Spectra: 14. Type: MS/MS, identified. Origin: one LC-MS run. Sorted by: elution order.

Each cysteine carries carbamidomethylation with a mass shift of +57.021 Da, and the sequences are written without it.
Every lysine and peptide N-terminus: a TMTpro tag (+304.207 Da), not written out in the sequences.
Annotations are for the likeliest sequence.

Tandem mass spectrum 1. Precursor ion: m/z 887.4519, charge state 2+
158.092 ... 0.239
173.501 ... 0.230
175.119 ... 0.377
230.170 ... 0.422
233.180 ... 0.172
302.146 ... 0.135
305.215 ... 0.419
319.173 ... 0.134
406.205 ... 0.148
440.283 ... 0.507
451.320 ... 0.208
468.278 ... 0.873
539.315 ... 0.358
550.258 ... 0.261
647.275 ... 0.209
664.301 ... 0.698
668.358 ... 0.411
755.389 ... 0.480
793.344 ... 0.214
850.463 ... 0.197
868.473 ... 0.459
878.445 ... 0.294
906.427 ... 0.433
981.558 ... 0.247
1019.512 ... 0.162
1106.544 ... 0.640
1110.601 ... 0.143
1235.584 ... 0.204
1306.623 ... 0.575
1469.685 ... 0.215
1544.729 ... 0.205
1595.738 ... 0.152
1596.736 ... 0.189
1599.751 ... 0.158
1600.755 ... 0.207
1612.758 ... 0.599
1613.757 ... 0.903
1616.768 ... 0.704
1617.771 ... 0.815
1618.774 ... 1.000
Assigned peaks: 175.119 = y1, 319.173 = y3, 406.205 = y4, 550.258 = y6, 664.301 = y7, 793.344 = y8, 906.427 = y9, 1019.512 = y10, 1106.544 = y11, 1235.584 = y12, 1306.623 = y13, 468.278 = b1, 539.315 = b2, 668.358 = b3, 755.389 = b4, 868.473 = b5, 981.558 = b6, 1110.601 = b7, 158.092 = y1-NH3, 302.146 = y3-NH3, 647.275 = y7-NH3, 850.463 = b5-H2O, 440.283 = a1, 878.445 = precursor-H2O²⁺, 305.215 = tag ion
Hits:
- YAESILENGSSSGR	0.99

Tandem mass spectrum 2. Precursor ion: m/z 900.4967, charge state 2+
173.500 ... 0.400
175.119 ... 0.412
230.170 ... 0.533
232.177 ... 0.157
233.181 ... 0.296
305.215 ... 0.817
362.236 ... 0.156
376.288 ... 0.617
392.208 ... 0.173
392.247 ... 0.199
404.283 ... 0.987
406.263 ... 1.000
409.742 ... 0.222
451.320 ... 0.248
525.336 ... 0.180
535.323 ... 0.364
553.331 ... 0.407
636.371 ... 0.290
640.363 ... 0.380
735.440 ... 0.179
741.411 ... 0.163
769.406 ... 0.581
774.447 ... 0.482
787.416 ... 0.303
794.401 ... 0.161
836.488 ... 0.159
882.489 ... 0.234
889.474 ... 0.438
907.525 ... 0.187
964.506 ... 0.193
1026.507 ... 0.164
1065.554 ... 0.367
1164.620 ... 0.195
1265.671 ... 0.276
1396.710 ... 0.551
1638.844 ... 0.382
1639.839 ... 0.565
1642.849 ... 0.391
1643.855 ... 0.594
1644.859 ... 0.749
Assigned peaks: 175.119 = y1, 794.401 = y8, 964.506 = y10, 1065.554 = y11, 1164.620 = y12, 1265.671 = y13, 1396.710 = y14, 404.283 = b1, 535.323 = b2, 636.371 = b3, 735.440 = b4, 836.488 = b5, 907.525 = b6, 376.288 = a1, 305.215 = tag ion
Hits:
- VMTVTAVTTTATSGR	0.99

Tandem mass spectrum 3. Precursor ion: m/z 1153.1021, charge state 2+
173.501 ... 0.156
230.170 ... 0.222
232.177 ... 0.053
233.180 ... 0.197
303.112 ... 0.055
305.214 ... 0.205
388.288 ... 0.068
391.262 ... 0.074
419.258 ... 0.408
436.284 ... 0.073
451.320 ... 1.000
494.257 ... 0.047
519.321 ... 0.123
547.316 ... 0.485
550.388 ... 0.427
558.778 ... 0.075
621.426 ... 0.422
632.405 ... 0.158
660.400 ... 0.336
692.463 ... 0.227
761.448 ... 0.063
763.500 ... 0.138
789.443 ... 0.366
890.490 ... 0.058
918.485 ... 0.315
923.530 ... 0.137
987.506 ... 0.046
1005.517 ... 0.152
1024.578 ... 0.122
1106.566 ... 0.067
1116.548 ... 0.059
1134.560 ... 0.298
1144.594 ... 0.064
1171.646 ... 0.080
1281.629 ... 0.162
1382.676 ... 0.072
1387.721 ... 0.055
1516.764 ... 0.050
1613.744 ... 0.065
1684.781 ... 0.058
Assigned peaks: 451.320 = y1, 550.388 = y2, 621.426 = y3, 692.463 = y4, 763.500 = y5, 923.530 = y6, 1024.578 = y7, 1171.646 = y8, 1387.721 = y10, 1516.764 = y11, 419.258 = b1, 547.316 = b2, 660.400 = b3, 789.443 = b4, 918.485 = b5, 1005.517 = b6, 1134.560 = b7, 1281.629 = b8, 1382.676 = b9, 1613.744 = b11, 1684.781 = b12, 987.506 = b6-H2O, 1116.548 = b7-H2O, 391.262 = a1, 519.321 = a2, 632.405 = a3, 761.448 = a4, 890.490 = a5, 1106.566 = a7, 1144.594 = precursor-NH3²⁺, 303.112 = int CAA, 305.214 = tag ion
Hits:
- NQLEESEFTCAAAVK	0.99

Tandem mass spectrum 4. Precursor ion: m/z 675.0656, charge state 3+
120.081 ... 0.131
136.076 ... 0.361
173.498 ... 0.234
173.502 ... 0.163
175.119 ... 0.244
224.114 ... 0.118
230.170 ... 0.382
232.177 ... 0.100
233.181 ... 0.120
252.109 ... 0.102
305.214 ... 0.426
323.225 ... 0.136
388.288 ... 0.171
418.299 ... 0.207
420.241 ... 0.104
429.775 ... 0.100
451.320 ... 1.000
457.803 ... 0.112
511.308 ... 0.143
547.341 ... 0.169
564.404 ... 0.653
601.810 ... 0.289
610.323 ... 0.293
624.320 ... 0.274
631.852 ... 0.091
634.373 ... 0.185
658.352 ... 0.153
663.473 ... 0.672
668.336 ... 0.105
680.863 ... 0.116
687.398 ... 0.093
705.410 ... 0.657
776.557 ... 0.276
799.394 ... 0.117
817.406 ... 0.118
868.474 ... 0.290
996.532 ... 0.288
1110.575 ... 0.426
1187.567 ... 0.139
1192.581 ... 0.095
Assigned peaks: 451.320 = y1, 564.404 = y2, 663.473 = y3, 776.557 = y4, 418.299 = b1, 547.341 = b2, 634.373 = b3, 705.410 = b4, 868.474 = b5, 996.532 = b6, 1110.575 = b7, 624.320 = b8²⁺, 680.863 = b9²⁺, 687.398 = b4-H2O, 224.114 = int NH-CO, 252.109 = int NH, 136.076 = immonium Y, 305.214 = tag ion
Hits:
- LESAYQNHLVLK	0.99

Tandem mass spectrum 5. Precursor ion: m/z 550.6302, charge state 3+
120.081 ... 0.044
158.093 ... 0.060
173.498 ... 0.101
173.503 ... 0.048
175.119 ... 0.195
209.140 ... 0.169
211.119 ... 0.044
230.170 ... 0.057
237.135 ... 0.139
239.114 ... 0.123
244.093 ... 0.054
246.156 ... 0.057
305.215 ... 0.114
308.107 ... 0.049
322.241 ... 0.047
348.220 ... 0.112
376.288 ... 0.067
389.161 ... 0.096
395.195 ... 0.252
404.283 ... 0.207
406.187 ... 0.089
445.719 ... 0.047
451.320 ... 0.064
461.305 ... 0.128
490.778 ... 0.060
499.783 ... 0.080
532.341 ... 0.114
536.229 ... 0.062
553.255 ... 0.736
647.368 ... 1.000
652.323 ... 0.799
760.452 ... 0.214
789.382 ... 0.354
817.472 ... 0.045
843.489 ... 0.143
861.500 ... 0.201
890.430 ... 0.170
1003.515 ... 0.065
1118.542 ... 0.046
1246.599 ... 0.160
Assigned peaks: 175.119 = y1, 246.156 = y2, 406.187 = y3, 553.255 = y4, 652.323 = y5, 789.382 = y6, 395.195 = y6²⁺, 890.430 = y7, 445.719 = y7²⁺, 1003.515 = y8, 1118.542 = y9, 1246.599 = y11, 404.283 = b1, 461.305 = b2, 532.341 = b3, 647.368 = b4, 760.452 = b5, 861.500 = b6, 499.783 = b7²⁺, 158.093 = y1-NH3, 389.161 = y3-NH3, 536.229 = y4-NH3, 843.489 = b6-H2O, 490.778 = b7-H2O²⁺, 376.288 = a1, 209.140 = int HV-CO, 211.119 = int TH-CO, 237.135 = int HV, 239.114 = int TH, 244.093 = int GAD, 308.107 = int FC, 120.081 = immonium F, 305.215 = tag ion
Hits:
- VGADLTHVFCAR	0.99

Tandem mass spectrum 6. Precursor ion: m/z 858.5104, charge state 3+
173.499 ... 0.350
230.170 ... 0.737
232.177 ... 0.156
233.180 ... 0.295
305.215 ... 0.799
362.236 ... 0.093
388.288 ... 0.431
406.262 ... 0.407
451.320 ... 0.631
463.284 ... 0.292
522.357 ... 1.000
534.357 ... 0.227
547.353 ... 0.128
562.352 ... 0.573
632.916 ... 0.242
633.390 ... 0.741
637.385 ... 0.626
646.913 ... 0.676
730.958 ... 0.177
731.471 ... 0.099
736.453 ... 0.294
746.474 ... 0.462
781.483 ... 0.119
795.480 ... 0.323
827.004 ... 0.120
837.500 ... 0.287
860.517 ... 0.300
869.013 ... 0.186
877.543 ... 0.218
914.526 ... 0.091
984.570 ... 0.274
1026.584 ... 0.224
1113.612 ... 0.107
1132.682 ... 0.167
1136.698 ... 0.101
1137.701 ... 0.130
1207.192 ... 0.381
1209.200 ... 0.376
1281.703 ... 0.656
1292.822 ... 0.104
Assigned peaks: 451.320 = y1, 522.357 = y2, 637.385 = y3, 736.453 = y4, 837.500 = y5, 984.570 = y6, 1113.612 = y7, 1281.703 = y9, 914.526 = y11²⁺, 406.262 = b1, 463.284 = b2, 562.352 = b3, 633.390 = b4, 746.474 = b5, 860.517 = b6, 1292.822 = b7, 646.913 = b7²⁺, 730.958 = b9²⁺, 795.480 = b10²⁺, 869.013 = b11²⁺, 1026.584 = b14²⁺, 534.357 = a3, 547.353 = int NK, 731.471 = int AINK, 305.215 = tag ion
Hits:
- TGVAINKPAEFTVDAK	0.99

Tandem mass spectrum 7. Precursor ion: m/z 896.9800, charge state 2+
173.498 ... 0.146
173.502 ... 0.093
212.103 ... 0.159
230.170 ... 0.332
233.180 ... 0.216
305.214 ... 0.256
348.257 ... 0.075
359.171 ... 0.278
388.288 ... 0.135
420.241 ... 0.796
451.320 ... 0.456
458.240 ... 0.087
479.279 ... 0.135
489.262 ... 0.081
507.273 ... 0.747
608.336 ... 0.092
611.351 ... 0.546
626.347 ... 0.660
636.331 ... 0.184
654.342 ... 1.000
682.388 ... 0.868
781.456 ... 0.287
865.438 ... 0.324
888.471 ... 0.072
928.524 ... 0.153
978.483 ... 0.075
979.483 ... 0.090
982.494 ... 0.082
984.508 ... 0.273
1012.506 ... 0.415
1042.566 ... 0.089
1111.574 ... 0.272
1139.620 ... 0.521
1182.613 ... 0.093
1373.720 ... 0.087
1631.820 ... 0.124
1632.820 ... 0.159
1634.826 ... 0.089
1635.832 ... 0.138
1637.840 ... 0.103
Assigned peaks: 451.320 = y1, 611.351 = y2, 682.388 = y3, 781.456 = y4, 928.524 = y5, 1042.566 = y6, 1139.620 = y7, 1373.720 = y9, 420.241 = b1, 507.273 = b2, 654.342 = b3, 865.438 = b5, 1012.506 = b6, 1111.574 = b7, 1182.613 = b8, 489.262 = b2-H2O, 636.331 = b3-H2O, 479.279 = a2, 626.347 = a3, 984.508 = a6, 888.471 = precursor-NH3²⁺, 212.103 = int PN, 359.171 = int FPN, 458.240 = int PNFV, 305.214 = tag ion
Hits:
- DSFPNFVACK	0.99

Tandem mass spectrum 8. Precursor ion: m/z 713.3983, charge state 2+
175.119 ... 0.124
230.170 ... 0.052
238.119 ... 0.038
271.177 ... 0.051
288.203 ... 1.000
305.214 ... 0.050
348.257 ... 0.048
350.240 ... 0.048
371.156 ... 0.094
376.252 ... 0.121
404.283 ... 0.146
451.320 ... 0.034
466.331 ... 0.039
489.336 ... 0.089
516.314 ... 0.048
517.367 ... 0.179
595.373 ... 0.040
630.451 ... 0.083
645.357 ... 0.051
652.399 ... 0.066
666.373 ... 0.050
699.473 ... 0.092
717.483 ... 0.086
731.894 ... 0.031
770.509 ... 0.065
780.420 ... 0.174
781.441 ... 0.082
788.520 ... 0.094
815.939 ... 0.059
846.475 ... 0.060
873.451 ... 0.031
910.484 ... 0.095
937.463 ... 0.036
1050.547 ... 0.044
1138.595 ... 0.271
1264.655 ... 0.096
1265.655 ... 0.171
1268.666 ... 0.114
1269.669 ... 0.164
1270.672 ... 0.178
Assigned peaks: 175.119 = y1, 288.203 = y2, 516.314 = y4, 645.357 = y5, 937.463 = y7, 1050.547 = y8, 376.252 = b1, 489.336 = b2, 652.399 = b3, 781.441 = b4, 910.484 = b5, 1138.595 = b7, 271.177 = y2-NH3, 348.257 = a1, 305.214 = tag ion
Hits:
- ALYEELDLR	0.99

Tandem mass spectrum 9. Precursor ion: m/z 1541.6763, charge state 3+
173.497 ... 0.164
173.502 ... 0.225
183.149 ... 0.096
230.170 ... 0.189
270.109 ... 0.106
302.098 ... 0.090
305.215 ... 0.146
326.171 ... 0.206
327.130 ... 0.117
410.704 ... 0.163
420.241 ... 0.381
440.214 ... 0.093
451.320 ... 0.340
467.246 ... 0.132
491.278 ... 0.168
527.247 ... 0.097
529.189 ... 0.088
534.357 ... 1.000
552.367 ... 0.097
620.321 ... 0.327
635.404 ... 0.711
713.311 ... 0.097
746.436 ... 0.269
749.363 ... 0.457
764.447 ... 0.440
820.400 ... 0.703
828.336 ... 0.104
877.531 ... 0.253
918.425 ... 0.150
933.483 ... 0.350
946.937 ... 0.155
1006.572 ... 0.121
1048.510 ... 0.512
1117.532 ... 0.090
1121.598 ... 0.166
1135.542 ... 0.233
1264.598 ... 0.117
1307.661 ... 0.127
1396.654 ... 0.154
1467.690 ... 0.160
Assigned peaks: 451.320 = y1, 552.367 = y2, 420.241 = b1, 491.278 = b2, 620.321 = b3, 749.363 = b4, 820.400 = b5, 933.483 = b6, 1048.510 = b7, 1135.542 = b8, 1396.654 = b11, 1467.690 = b12, 534.357 = y2-H2O, 635.404 = y3-CH4SO, 764.447 = y4-CH4SO, 877.531 = y5-CH4SO, 1006.572 = y6-CH4SO, 1121.598 = y7-CH4SO, 1307.661 = y9-CH4SO, 1117.532 = b8-H2O, 1264.598 = b9-H2O, 270.109 = int DGP, 302.098 = int ADD, 326.171 = int PLD, 327.130 = int DGPG, 440.214 = int PLDN, 527.247 = int PLDNS, 529.189 = int PGDSGD, 305.215 = tag ion
Hits:
- DAEEALDSFGGAPLDNSADDADADGPGDSGDGEDELEM[+15.9949]TK	0.90

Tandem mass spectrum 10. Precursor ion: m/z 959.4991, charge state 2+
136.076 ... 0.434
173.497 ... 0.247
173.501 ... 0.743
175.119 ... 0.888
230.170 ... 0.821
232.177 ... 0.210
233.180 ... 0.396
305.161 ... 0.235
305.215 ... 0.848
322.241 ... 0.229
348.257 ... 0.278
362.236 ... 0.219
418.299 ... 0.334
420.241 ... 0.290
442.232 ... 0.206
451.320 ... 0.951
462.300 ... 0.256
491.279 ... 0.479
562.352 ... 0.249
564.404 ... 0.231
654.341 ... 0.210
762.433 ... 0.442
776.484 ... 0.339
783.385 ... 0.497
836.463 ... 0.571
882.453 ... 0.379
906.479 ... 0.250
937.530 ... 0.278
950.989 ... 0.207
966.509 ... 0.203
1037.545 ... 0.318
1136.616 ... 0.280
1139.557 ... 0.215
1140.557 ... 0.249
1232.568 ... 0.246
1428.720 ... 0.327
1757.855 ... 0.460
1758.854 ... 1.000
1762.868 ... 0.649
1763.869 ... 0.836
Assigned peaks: 175.119 = y1, 836.463 = y8, 362.236 = b1, 491.279 = b2, 654.341 = b3, 783.385 = b4, 882.453 = b5, 1139.557 = b8, 305.161 = y2-NH3, 950.989 = precursor-NH3²⁺, 136.076 = immonium Y, 305.215 = tag ion, 1140.557 = b8 M+1
Hits:
- GEYEVAEGIGSTVFR	0.99

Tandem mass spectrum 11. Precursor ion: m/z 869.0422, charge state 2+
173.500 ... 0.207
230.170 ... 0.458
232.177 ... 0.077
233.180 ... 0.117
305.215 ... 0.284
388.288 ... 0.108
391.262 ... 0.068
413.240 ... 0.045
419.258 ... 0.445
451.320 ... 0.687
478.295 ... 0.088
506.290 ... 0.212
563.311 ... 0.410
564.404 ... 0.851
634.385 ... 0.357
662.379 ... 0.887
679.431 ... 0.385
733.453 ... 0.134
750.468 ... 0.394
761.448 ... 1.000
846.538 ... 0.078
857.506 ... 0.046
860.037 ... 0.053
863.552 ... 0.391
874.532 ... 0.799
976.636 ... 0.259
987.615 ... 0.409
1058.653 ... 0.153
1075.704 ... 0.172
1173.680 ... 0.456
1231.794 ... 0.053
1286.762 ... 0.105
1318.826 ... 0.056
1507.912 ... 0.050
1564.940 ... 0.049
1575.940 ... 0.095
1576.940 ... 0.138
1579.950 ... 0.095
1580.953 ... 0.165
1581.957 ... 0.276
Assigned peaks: 451.320 = y1, 564.404 = y2, 679.431 = y3, 750.468 = y4, 863.552 = y5, 976.636 = y6, 1075.704 = y7, 1231.794 = y9, 1318.826 = y10, 419.258 = b1, 506.290 = b2, 563.311 = b3, 662.379 = b4, 761.448 = b5, 874.532 = b6, 987.615 = b7, 1058.653 = b8, 1173.680 = b9, 1286.762 = b10, 857.506 = b6-NH3, 391.262 = a1, 478.295 = a2, 634.385 = a4, 733.453 = a5, 846.538 = a6, 860.037 = precursor-H2O²⁺, 413.240 = int ILAD, 305.215 = tag ion
Hits:
- NSGVVILADLK	0.99

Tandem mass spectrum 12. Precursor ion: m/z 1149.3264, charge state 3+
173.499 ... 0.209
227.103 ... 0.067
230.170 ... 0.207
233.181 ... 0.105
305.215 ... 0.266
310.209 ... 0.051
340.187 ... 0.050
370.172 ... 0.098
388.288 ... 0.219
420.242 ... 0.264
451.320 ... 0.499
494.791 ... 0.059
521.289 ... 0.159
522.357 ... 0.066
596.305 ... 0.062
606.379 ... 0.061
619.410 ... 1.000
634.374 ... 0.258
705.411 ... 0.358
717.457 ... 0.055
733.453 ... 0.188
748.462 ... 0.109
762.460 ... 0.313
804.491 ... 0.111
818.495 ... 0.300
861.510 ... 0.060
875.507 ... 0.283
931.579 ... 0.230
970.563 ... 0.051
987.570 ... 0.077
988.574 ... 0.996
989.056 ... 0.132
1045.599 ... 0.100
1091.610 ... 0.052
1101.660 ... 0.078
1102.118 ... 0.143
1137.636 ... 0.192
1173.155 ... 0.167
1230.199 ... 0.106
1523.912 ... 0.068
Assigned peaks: 451.320 = y1, 522.357 = y2, 619.410 = y3, 310.209 = y3²⁺, 733.453 = y4, 804.491 = y5, 988.574 = y7, 494.791 = y7²⁺, 1101.660 = y8, 420.242 = b1, 521.289 = b2, 634.374 = b3, 705.411 = b4, 818.495 = b5, 931.579 = b6, 1091.610 = b7, 1523.912 = b8, 762.460 = b8²⁺, 875.507 = b10²⁺, 1102.118 = b14²⁺, 1137.636 = b15²⁺, 1173.155 = b16²⁺, 970.563 = y7-H2O, 606.379 = a3, 227.103 = int PE, 340.187 = int PEL, 370.172 = int PSAN, 596.305 = int PELNAA, 305.215 = tag ion
Hits:
- DTIALLCKPEPELNAAIPSANPAK	0.99

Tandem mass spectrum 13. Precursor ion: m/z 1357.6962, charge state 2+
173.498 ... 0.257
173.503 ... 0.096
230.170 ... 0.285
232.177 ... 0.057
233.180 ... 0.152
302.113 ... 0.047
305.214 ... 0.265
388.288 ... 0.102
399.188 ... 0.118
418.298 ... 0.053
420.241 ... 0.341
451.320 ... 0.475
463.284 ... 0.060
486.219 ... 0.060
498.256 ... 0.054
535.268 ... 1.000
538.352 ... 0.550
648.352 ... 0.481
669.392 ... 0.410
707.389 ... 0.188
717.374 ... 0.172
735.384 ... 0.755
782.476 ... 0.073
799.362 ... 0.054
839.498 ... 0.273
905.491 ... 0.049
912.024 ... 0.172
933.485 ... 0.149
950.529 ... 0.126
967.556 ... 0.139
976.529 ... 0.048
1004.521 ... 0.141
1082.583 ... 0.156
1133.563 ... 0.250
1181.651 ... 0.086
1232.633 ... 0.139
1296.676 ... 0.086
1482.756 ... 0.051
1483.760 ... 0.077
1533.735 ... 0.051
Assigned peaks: 451.320 = y1, 538.352 = y2, 669.392 = y3, 782.476 = y4, 839.498 = y5, 967.556 = y6, 1082.583 = y7, 1181.651 = y8, 1296.676 = y9, 1482.756 = y10, 420.241 = b1, 535.268 = b2, 648.352 = b3, 735.384 = b4, 933.485 = b6, 1004.521 = b7, 1133.563 = b8, 1232.633 = b9, 1533.735 = b11, 950.529 = y6-NH3, 717.374 = b4-H2O, 707.389 = a4, 905.491 = a6, 976.529 = a7, 302.113 = int WD, 399.188 = int PTAE, 498.256 = int PTAEV, 305.214 = tag ion, 1483.760 = y10 M+1
Hits:
- DDLSPTAEVWDVDQGLMSK	0.99

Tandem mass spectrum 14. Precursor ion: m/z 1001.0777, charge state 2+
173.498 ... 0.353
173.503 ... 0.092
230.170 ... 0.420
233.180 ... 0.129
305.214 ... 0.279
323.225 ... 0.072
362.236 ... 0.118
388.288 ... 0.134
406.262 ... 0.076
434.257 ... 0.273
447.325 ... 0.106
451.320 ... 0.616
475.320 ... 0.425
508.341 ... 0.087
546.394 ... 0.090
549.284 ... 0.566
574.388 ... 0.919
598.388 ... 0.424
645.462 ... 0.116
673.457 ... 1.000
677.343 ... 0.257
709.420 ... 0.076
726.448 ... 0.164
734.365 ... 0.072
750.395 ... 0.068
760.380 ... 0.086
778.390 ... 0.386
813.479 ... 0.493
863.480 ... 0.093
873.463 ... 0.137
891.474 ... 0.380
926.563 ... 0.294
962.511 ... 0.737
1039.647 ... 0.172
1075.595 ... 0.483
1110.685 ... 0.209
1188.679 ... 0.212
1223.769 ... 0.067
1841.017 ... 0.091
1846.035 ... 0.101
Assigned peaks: 451.320 = y1, 598.388 = y2, 726.448 = y3, 813.479 = y4, 926.563 = y5, 1039.647 = y6, 1110.685 = y7, 1223.769 = y8, 434.257 = b1, 549.284 = b2, 677.343 = b3, 778.390 = b4, 891.474 = b5, 962.511 = b6, 1075.595 = b7, 1188.679 = b8, 709.420 = y3-NH3, 760.380 = b4-H2O, 873.463 = b5-H2O, 406.262 = a1, 750.395 = a4, 863.480 = a5, 305.214 = tag ion
Hits:
- EDQTLALLSQFK	0.99

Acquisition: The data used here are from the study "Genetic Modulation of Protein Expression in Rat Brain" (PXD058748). Derived from Rattus norvegicus. Whole brain lysed in urea, Lys-C and trypsin digestion, 11-plex or 16-plex TMT labelling, offline basic reversed-phase fractionation, acidic LC-MS/MS on Orbitrap Fusion. Sample details: material: whole brain. Protein digestion was performed with trypsin. MS/MS on Orbitrap Fusion, fragmentation by HCD.